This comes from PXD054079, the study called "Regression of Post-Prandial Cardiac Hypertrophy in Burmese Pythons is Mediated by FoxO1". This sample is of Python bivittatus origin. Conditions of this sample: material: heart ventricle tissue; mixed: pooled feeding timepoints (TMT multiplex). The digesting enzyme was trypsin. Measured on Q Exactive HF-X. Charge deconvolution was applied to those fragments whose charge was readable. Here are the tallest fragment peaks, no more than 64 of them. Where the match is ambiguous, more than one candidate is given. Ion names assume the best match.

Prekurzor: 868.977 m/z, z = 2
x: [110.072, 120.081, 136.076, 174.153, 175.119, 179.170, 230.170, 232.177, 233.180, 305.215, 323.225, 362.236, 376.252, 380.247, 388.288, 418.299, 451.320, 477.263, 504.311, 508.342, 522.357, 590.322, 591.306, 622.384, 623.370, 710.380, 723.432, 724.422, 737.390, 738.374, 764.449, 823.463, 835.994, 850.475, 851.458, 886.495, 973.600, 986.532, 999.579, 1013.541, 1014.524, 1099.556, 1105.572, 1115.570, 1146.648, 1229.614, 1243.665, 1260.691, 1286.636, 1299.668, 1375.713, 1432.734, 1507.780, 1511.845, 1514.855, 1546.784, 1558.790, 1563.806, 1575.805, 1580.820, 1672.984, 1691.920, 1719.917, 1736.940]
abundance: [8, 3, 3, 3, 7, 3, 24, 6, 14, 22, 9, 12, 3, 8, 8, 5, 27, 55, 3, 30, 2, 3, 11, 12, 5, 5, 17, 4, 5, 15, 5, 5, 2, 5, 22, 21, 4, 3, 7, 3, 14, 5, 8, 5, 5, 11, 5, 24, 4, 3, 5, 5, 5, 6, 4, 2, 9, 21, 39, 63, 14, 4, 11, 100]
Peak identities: 451.320 (y1 +K(tmtpro)), 508.342 (y2 +G), 622.384 (y3 +N), 723.432 (y4 +T), 886.495 (y5 +Y), 999.579 (y6 +L), 1146.648 (y7 +F), 1260.691 (y8 +N), 1375.713 (y9 +N(deam)), 362.236 (b1 +(tmtpro)-G), 477.263 (b2 +N(deam)), 591.306 (b3 +N), 738.374 (b4 +F), 851.458 (b5 +L), 1014.524 (b6 +Y), 1115.570 (b7 +T), 1229.614 (b8 +N), 1286.636 (b9 +G), 1243.665 (y8-NH3), 710.380 (a4), 823.463 (a5), 986.532 (a6), 1736.940 (prec), 120.081 (imm. F), 136.076 (imm. Y), 305.215 (whole tag)
Top candidate: (tmtpro)-GN(deam)NFLYTNGK(tmtpro), probability 0.99
Modifications: a TMTpro tag on the N-terminus, deamidation on N2 and a TMTpro tag on K10 | Chemical formula: C66[13C]14H123N15[15N]4O23 | Precursor neutral mass: 1735.939 Da | Order not shown by the fragments: none